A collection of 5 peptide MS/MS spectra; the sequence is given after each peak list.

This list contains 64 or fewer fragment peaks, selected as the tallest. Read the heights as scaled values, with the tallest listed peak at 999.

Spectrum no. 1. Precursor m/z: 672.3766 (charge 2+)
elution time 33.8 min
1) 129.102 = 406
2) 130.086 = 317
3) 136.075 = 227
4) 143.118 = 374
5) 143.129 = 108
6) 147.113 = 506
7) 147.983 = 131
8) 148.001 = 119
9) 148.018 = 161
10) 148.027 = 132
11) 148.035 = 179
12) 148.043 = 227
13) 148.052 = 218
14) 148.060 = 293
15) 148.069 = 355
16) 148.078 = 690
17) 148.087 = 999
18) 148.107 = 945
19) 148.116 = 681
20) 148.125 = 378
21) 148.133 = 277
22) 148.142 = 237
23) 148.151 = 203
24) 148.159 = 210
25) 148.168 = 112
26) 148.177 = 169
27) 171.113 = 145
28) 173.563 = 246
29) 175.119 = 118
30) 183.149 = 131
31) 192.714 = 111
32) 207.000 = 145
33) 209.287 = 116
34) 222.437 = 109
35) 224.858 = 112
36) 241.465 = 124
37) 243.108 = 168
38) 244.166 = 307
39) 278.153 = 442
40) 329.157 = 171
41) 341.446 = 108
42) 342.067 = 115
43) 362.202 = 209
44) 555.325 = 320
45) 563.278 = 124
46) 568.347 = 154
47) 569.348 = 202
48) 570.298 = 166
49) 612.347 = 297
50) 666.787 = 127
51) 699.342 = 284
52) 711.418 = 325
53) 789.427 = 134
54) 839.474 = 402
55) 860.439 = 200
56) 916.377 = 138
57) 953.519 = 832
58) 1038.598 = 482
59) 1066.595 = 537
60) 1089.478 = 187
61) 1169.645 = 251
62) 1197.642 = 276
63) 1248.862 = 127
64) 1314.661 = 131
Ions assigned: 147.11 y1, 278.15 y2, 789.43 y7, 329.16 b3, 555.33 b5, 612.35 b6, 711.42 b7, 839.47 b8, 953.52 b9, 1066.60 b10, 1197.64 b11, 129.10 y1-H2O, 130.09 y1-NH3, 1169.65 a11
Ranked matches:
#1 GRDLIGVQNLMK, 99%

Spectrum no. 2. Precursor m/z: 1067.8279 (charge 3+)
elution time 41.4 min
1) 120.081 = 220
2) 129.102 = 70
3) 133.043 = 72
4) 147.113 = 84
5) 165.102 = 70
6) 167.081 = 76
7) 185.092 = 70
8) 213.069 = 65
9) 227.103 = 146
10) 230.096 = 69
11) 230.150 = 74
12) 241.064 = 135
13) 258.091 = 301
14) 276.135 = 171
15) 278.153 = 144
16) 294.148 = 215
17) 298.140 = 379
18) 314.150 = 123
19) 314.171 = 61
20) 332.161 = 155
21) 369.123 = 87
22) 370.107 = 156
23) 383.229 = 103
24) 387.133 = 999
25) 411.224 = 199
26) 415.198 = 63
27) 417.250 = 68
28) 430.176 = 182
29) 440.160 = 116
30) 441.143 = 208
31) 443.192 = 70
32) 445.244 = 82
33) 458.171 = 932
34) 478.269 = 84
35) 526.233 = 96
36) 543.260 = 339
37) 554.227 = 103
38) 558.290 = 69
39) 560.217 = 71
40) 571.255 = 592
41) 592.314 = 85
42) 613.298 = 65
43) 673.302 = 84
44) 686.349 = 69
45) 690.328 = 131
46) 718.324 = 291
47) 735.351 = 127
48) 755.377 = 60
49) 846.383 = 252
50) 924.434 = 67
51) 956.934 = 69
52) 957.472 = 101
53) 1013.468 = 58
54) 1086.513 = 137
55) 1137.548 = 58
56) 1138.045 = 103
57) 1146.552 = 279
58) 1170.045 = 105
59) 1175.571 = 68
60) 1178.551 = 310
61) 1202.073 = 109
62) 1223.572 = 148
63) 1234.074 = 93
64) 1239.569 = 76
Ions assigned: 147.11 y1, 278.15 y2, 478.27 y4, 592.31 y5, 755.38 y6, 957.47 y8, 1086.51 y9, 1223.57 y10, 1178.55 y21^2, 258.09 b2, 387.13 b3, 458.17 b4, 571.26 b5, 718.32 b6, 846.38 b7, 129.10 y1-H2O, 1146.55 y21-CH4SO^2, 1170.05 y21-NH3^2, 1234.07 y22-NH3^2, 369.12 b3-H2O, 440.16 b4-H2O, 133.04 a1, 230.10 a2, 430.18 a4, 543.26 a5, 690.33 a6, 167.08 internal-PS-H2O, 185.09 internal-PS, 227.10 internal-PE, 276.14 internal-FQ, 298.14 internal-PEA, 314.15 internal-PSF-H2O, 314.17 internal-EAL, 332.16 internal-PSF, 411.22 internal-PEAL, 445.24 internal-PSFL, 558.29 internal-PEALF, 686.35 internal-PEALFQ, 120.08 immonium F
Ranked matches:
#1 C[Carbamidomethyl]PEALFQPSFLGM[Oxidation]EANGIHETTYNSIMK, 99%

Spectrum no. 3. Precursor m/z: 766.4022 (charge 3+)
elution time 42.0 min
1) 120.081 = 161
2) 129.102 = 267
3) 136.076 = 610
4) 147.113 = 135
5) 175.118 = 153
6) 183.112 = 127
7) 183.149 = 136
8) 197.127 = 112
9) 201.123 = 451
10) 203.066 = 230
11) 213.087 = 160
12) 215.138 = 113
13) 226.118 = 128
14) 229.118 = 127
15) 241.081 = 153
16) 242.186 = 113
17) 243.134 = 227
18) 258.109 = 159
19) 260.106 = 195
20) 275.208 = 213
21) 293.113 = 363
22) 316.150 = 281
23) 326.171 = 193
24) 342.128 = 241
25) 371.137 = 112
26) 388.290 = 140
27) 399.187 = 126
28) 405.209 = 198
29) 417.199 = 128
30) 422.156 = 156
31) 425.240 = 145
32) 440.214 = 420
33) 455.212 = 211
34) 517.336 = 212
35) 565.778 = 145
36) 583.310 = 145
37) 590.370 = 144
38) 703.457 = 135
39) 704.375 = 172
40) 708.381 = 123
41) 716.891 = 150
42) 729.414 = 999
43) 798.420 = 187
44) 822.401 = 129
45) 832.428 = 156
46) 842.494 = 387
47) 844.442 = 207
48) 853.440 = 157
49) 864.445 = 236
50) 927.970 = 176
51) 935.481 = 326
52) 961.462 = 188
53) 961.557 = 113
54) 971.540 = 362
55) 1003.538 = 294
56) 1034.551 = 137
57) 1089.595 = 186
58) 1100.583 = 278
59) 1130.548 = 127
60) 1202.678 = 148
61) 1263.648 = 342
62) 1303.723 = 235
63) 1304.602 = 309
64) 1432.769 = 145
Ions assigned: 147.11 y1, 275.21 y2, 388.29 y3, 517.34 y4, 729.41 y6, 842.49 y7, 971.54 y8, 1100.58 y9, 1263.65 y10, 844.44 y14^2, 935.48 b10, 1034.55 b11, 129.10 y1-H2O, 326.17 internal-LDP, 342.13 internal-PDE, 422.16 internal-YEE, 425.24 internal-LDPV, 440.21 internal-PGGLD, 455.21 internal-ELPD, 583.31 internal-PDELK, 136.08 immonium Y
Ranked matches:
#1 LGPGGLDPVEVYEELPDELKK, 99%

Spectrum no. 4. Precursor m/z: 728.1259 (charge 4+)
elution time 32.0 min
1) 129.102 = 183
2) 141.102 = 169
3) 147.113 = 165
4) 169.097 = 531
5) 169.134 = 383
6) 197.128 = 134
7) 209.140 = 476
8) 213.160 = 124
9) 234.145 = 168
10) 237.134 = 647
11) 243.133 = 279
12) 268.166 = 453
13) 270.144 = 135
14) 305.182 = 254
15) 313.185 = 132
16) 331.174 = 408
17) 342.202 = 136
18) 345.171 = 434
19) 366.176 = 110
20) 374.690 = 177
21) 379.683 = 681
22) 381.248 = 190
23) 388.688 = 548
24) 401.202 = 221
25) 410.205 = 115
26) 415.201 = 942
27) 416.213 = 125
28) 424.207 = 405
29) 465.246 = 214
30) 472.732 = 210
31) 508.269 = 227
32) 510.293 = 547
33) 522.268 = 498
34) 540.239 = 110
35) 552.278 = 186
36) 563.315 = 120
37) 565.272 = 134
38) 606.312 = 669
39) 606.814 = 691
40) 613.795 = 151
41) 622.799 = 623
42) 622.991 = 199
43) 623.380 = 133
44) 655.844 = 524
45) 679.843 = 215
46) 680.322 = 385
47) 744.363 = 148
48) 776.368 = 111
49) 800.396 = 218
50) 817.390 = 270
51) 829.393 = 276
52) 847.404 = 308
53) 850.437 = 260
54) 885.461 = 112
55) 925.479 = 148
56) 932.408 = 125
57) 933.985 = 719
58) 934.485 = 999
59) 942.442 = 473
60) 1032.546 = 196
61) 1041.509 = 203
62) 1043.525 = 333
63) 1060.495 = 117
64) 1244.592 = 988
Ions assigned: 147.11 y1, 234.15 y2, 305.18 y3, 680.32 y6, 817.39 y7, 932.41 y8, 1244.59 y11, 622.80 y11^2, 885.46 y16^2, 933.99 y17^2, 622.99 y17^3, 237.13 b2, 465.25 b4, 552.28 b5, 345.17 b6^2, 776.37 b7, 388.69 b7^2, 847.40 b8, 424.21 b8^2, 472.73 b9^2, 1043.53 b10, 522.27 b10^2, 606.31 b12^2, 655.84 b13^2, 129.10 y1-H2O, 613.80 y11-H2O^2, 379.68 b7-H2O^2, 829.39 b8-H2O, 415.20 b8-H2O^2, 209.14 a2, 141.10 internal-AP-CO, 169.10 internal-AP, 169.13 internal-PV-CO, 197.13 internal-PV, 213.16 internal-VI, 243.13 internal-LE, 268.17 internal-APV, 313.19 internal-PSK, 342.20 internal-VLE, 381.25 internal-PAVL, 510.29 internal-PAVLE, 565.27 internal-PSKDH, 623.38 internal-PAVLEI, 606.81 b12^2+i, 934.49 y17^2+i
Ranked matches:
#1 HVIDSHSAPVPAVLEIPSKDHPYDASK, 99%

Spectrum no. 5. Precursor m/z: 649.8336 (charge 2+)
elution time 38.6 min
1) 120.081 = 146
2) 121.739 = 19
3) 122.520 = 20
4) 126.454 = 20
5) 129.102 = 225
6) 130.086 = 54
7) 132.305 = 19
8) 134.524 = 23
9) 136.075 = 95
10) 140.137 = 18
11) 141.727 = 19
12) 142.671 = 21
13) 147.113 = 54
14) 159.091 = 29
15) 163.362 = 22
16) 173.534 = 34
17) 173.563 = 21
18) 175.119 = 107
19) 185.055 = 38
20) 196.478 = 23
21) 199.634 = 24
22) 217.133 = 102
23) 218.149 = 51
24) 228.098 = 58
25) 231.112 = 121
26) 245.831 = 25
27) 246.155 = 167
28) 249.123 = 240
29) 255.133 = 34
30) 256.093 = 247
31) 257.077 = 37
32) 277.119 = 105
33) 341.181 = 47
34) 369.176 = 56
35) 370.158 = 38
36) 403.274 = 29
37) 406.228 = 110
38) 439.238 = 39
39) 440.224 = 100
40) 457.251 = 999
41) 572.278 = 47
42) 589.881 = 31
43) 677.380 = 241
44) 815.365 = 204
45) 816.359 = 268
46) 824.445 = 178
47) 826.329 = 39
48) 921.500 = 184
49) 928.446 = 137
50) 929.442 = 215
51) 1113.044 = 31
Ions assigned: 147.11 y1, 218.15 y2, 406.23 y4, 677.38 y7, 824.45 y8, 921.50 y9, 277.12 b2, 129.10 y1-H2O, 130.09 y1-NH3, 249.12 a2, 120.08 immonium F
Ranked matches:
#1 EFTPFGTITSAK, 95%

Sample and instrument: Protein digestion was performed with trypsin. The mass spectrometer used for acquisition was Orbitrap Fusion.